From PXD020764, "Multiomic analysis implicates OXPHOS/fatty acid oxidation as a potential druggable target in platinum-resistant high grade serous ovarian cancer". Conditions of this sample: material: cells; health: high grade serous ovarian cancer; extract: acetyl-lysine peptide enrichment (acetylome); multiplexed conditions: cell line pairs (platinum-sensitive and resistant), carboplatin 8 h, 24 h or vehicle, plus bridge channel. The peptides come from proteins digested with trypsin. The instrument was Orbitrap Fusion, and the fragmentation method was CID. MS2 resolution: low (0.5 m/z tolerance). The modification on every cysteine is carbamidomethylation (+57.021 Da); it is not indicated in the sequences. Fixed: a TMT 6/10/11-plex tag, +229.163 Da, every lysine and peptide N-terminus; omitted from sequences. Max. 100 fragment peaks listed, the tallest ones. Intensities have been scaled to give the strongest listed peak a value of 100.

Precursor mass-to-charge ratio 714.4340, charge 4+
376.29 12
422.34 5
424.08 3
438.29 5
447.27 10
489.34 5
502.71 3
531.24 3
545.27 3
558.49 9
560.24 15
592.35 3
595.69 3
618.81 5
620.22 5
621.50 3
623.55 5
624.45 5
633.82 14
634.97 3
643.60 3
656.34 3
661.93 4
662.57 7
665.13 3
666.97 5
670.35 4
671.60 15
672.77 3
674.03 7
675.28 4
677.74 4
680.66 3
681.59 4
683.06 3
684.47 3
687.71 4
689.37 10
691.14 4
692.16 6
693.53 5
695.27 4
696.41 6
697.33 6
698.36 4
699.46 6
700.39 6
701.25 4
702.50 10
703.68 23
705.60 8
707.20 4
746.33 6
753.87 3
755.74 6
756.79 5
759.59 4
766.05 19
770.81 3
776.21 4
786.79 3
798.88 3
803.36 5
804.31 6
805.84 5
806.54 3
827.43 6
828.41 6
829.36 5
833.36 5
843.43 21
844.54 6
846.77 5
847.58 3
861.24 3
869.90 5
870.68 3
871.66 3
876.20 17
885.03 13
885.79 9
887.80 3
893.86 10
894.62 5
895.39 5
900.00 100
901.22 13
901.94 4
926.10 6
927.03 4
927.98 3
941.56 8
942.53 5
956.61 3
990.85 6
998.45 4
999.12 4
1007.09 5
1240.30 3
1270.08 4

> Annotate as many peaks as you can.
y1 +K (376.29) | y2 +A (447.27) | y3 +L (560.24) | y4 +E (689.37) | y6 +PG (843.43) | y7 +L (956.61) | b3 +STI (531.24) | b13 3+ (558.49) | b14 2+ +L (893.86) | b15 3+ +L (633.82) | b16 3+ +L (671.60) | b17 3+ +P (703.68) | b19 3+ +GE (766.05) | y6 isotope (844.54)

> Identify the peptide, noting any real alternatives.
STITSREIQTAVRLLLPGELAK
ID confidence: confident

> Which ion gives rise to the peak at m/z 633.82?
m/z 633.82 is labelled b15 3+, which refers to the first 15 residues (STITSREIQTAVRLL), charge 3+.

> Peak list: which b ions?
b3, b13, b14, b15, b16, b17 and b19.

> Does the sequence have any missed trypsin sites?
Yes; the enzyme missed 2, after R6 and R13.

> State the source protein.
Histone H2B type 1-D (H2BC5, P58876), residues 88 to 109 (other genes whose proteins hold it: 12).